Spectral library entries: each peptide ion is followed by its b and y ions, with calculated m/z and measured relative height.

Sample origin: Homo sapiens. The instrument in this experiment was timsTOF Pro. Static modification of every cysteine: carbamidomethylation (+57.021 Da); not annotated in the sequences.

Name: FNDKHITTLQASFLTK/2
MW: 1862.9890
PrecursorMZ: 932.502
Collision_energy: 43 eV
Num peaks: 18
248.1605 78 y2
361.2445 60 y3
377.1456 48 b3
505.2405 77 b4
508.3130 48 y4
595.3450 92 y5
642.2994 40 b5
666.3821 83 y6
755.3835 92 b6
794.4407 35 y7
856.4312 63 b7
907.5247 65 y8
957.4789 35 b8
1008.5724 68 y9
1109.6201 100 y10
1198.6215 18 b10
1222.7042 35 y11
1359.7631 17 y12

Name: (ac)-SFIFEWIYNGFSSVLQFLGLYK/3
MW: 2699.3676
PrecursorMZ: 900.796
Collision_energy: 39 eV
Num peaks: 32
277.1183 44 b2
310.1761 12 y2
390.2024 100 b3
423.2602 10 y3
434.7500 17 y7++
480.2816 41 y4
491.2920 12 y8++
537.2708 64 b4
540.8262 26 y9++
584.3422 14 y10++
593.3657 31 y5
666.3134 63 b5
740.4341 48 y6
786.9247 10 y14++
852.3926 5 b6
868.4564 25 y15++
868.4927 31 y7
924.9984 6 y16++
965.4767 19 b7
981.5768 25 y8
1018.0380 27 y17++
1080.6451 8 y9
1082.5593 11 y18++
1128.5400 14 b8
1156.0935 10 y19++
1167.6772 13 y10
1212.6355 10 y20++
1254.7092 14 y11
1299.6045 16 b10
1401.7777 7 y12
1458.7991 5 y13
1572.8420 7 y14

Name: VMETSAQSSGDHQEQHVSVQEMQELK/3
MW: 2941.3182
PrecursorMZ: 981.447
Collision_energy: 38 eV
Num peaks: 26
231.1162 11 b2
260.1969 53 y2
360.1588 35 b3
461.2065 46 b4
517.2980 40 y4
548.2385 18 b5
619.2756 9 b6
648.3385 20 y5
664.3373 59 y11++
747.3342 32 b7
777.3811 56 y6
856.9172 9 y14++
925.4467 35 y15++
926.4000 100 b17++
969.9160 61 b18++
978.4197 20 b10
982.9601 31 y16++
1004.5081 32 y8
1054.9869 39 y18++
1091.5402 11 y9
1098.5029 38 y19++
1162.5322 18 y20++
1198.0508 39 y21++
1241.5668 10 y22++
1292.0906 25 y23++
1356.6119 46 y24++

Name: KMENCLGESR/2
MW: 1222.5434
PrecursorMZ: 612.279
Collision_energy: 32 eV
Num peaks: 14
262.1510 67 y2
389.1853 42 b3
391.1936 100 y3
448.2150 67 y4
503.2282 39 b4
561.2991 58 y5
663.2589 20 b5
721.3298 90 y6
776.3430 19 b6
833.3644 22 b7
835.3727 42 y7
962.4070 10 b8
964.4153 71 y8
1095.4558 48 y9

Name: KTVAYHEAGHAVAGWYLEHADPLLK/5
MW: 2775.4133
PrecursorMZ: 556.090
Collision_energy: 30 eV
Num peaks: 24
230.1499 35 b2
260.1969 100 y2
373.2809 39 y3
397.2320 38 y7++
400.2554 42 b4
470.3337 84 y4
479.2431 23 b9++
518.2953 26 y9++
547.7725 81 b10++
583.2911 21 b11++
585.3607 26 y5
632.8253 78 b12++
656.3978 20 y6
668.3439 21 b13++
696.8546 43 b14++
700.3777 19 b6
721.3774 26 y12++
789.8942 26 b15++
793.4567 58 y7
829.4203 46 b7
922.4993 20 y8
1035.5834 25 y9
1094.5377 44 b10
1264.6433 21 b12